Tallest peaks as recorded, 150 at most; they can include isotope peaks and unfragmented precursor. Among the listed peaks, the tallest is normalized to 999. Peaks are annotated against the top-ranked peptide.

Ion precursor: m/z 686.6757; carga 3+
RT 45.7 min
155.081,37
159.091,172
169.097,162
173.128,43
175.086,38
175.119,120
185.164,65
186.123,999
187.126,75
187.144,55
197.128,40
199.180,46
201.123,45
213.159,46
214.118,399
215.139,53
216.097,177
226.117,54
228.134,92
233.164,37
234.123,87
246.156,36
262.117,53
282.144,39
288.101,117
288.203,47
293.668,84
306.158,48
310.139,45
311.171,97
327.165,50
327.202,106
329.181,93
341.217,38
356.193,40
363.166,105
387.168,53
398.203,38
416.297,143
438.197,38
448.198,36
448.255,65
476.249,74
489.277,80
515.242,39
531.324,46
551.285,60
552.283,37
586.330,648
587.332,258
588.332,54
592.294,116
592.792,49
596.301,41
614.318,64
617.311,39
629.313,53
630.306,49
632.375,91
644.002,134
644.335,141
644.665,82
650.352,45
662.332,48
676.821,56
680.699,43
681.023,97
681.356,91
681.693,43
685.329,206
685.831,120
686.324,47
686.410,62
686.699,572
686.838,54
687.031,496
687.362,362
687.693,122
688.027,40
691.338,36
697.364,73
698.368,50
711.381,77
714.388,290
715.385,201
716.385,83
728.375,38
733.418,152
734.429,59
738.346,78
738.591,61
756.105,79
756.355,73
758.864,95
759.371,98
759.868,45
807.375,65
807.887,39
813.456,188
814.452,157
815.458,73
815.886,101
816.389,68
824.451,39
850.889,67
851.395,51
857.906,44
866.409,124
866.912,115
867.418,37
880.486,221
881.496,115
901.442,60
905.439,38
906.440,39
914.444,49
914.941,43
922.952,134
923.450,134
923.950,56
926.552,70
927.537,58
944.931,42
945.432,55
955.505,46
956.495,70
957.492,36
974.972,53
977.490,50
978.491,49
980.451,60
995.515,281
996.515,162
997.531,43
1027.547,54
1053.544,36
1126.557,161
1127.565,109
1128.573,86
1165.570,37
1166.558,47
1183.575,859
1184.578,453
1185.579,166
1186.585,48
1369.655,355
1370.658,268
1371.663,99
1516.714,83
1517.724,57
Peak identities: 186.123 -> a2, 1183.575 -> y10, 1184.578 -> y10 13C, 214.118 -> b2, 1369.655 -> y11, 995.515 -> y8, 1370.658 -> y11 13C, 880.486 -> y7, 216.097 -> int TN, 159.091 -> Imm-W, 1185.579 -> y10 13C2, 996.515 -> y8 13C, 1126.557 -> y9, 733.418 -> y6, 416.297 -> y3, 923.450 -> y15^2+ 13C, 922.952 -> y15^2+, 866.409 -> y14^2+, 175.119 -> y1, 592.294 -> y10^2+, 866.912 -> y14^2+ 13C, 881.496 -> y7 13C, 1127.565 -> y9 13C, 327.202 -> b3, 363.166 -> int TNF, 815.886 -> y13^2+, 1371.663 -> y11 13C2, 759.371 -> y12^2+ 13C, 311.171 -> int LTN-18, 758.864 -> y12^2+, 329.181 -> int LTN, 632.375 -> y5, 234.123 -> int NF-28, 1128.573 -> y9 13C2, 1516.714 -> y12, 187.126 -> a2 13C, 476.249 -> int LTNF, 816.389 -> y13^2+ 13C, 185.164 -> int VL-28, 807.375 -> y13-17^2+, 1517.724 -> y12 13C, 676.821 -> y11-17^2+, 923.950 -> y15^2+ 13C2, 187.144 -> int LT-28, 215.139 -> int LT, 262.117 -> int NF, 914.444 -> b8-18, 592.792 -> y10^2+ 13C, 1186.585 -> y10 13C3, 288.203 -> y2, 1166.558 -> y10-17, 213.159 -> int VL, 531.324 -> y4, 759.868 -> y12^2+ 13C2, 197.128 -> int LT-18, 867.418 -> y14^2+ 13C2, 1165.570 -> y10-18, 448.198 -> int NFW
Assignment: NVLTNFWGMDFTTDKLR
Reliability: confident, 99%
PTMs: none
Bonds covered: 15 of 16
Observed mass: 2057.005 Da

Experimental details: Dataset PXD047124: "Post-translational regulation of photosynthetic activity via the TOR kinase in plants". Organism of origin: Nicotiana benthamiana. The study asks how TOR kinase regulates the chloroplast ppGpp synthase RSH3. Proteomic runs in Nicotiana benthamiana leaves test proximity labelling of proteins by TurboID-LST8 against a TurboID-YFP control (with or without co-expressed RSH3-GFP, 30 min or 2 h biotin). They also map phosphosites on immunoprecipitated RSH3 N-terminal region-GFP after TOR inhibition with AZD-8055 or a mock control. Experimental condition: material: leaf; treatment: vehicle (DMSO). For digestion, trypsin was used. Run on Q Exactive, fragmented with HCD.